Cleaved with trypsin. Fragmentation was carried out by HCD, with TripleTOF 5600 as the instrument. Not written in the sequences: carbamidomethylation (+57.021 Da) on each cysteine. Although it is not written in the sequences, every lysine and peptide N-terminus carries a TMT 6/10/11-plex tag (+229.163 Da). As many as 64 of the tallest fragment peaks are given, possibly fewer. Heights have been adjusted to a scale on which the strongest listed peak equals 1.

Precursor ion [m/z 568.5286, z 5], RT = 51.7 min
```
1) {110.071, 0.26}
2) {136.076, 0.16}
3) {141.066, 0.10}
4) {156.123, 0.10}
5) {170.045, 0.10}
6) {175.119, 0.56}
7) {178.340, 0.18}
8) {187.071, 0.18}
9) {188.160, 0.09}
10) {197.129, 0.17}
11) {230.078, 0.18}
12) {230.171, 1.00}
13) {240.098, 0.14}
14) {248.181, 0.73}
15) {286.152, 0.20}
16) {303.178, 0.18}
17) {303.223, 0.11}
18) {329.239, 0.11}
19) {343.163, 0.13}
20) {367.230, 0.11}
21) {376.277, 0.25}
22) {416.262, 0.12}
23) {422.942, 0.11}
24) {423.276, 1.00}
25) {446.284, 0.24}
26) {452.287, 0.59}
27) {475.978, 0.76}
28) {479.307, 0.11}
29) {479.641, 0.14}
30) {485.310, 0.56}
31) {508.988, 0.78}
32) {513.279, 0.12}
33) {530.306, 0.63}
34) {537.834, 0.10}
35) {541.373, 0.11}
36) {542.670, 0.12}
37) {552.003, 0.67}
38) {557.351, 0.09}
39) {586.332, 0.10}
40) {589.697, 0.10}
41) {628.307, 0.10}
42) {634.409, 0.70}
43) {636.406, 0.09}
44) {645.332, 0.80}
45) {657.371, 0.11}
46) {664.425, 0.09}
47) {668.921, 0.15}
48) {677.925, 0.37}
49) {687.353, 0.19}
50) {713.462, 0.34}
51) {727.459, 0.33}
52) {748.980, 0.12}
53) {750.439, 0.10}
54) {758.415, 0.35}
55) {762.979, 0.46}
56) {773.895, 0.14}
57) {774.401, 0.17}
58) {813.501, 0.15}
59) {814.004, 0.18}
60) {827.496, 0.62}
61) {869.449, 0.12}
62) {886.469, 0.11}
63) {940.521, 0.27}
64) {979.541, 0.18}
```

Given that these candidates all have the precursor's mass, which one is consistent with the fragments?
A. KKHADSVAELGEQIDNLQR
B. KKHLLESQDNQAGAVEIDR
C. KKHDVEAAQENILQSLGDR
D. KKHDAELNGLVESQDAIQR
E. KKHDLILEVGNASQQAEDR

Pick A, KKHADSVAELGEQIDNLQR.

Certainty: very strong
Ions assigned:
intact tag 230.171
b5+++ 423.276
y5 645.332
b8+++ 508.988
b5++ 634.409
b9+++ 552.003
y4 530.306
b9++ 827.496
b6+++ 452.287
b7+++ 485.310
y1 175.119
b8++ 762.979
b6++ 677.925
y6 758.415
b7++ 727.459
imm H 110.071
y2-NH3 286.152
y2 303.178
int AD 187.071
int DN 230.078
b6-H2O++ 668.921
int IDN 343.163
y3 416.262
y4-NH3 513.279
y7-NH3 869.449
y7 886.469
b3++ 541.373
b10+++ 589.697
y5-NH3 628.307